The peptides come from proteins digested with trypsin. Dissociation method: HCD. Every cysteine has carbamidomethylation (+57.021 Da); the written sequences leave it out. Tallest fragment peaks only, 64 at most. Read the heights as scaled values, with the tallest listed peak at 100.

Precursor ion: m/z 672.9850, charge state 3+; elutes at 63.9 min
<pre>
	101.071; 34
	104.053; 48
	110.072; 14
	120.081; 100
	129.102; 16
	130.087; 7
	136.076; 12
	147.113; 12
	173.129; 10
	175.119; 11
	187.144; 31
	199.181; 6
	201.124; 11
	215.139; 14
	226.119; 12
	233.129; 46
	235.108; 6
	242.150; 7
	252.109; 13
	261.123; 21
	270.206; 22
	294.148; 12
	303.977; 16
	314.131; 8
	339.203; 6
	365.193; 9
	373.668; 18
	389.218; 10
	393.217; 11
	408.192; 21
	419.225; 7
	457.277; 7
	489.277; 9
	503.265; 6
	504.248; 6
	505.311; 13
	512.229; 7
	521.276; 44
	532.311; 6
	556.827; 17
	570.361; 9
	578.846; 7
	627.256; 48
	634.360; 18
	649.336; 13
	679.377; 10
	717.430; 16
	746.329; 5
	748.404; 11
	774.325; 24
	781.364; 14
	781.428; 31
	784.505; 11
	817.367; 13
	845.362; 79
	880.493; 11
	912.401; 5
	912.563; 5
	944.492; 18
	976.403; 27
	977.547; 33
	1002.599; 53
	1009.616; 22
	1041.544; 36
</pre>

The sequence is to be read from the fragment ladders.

In neutral form, the 3+ precursor at m/z 672.9850 has a mass of 2015.933 Da.

y ions read from the C-terminal end; the starting point is water plus a proton (19.018):
y1 147.113: +128.095 = K
y2 294.148: +147.035 = M(+15.99)
y3 393.217: +99.069 = V
y4 521.276: +128.059 = Q
y5 634.360: +113.084 = L/I
y6 781.428: +147.068 = F
y7 944.492: +163.064 = Y
y8 1041.544: +97.052 = P
What remains between the final y ion and the whole peptide (MH+)? 975.40 = a stretch that the mass alone does not identify

b ladder from the N-terminus, baseline proton = 1.007:
b2 252.109: +251.102 = possibly H + N
b3 365.193: +113.084 = L/I
b4 512.229: +147.036 = M(+15.99)
b5 627.256: +115.027 = D
b6 774.325: +147.069 = F
b7 845.362: +71.037 = A
b8 976.403: +131.041 = M

What the steps support is [gap 251.102]LM[Oxidation]DFAMPYFLQVM[Oxidation]K; they leave the rest open. Each L may be isoleucine.

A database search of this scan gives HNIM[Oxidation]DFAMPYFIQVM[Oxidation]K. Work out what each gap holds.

251.102 Da is HN, whose residues add up to 251.102.
Whole peptide: calculated 2015.931 Da, measured 2015.933.

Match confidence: firm, 99%
Annotation: [(120.081, "Imm-F"), (845.362, "b7"), (104.053, "Imm-M"), (627.256, "b5"), (233.129, "int. PY-CO"), (521.276, "y4"), (1041.544, "y8"), (101.071, "Imm-Q"), (977.547, "y8-CH4SO"), (781.428, "y6"), (976.403, "b8"), (774.325, "b6"), (261.123, "int. PY"), (408.192, "int. PYF"), (634.360, "y5"), (944.492, "y7"), (129.102, "y1-H2O"), (717.430, "y6-CH4SO"), (110.072, "Imm-H"), (781.364, "b7-CH4SO"), (252.109, "b2"), (649.336, "int. PYFIQ"), (817.367, "a7"), (294.148, "y2"), (136.076, "Imm-Y"), (147.113, "y1"), (393.217, "y3"), (880.493, "y7-CH4SO"), (748.404, "int. PYFIQV"), (389.218, "int. FIQ"), (570.361, "y5-CH4SO"), (365.193, "b3"), (314.131, "b5(2+)"), (242.150, "int. IQ"), (457.277, "y4-CH4SO"), (130.087, "y1-NH3"), (512.229, "b4"), (504.248, "y4-NH3"), (503.265, "y4-H2O"), (912.401, "b8-CH4SO"), (746.329, "a6")]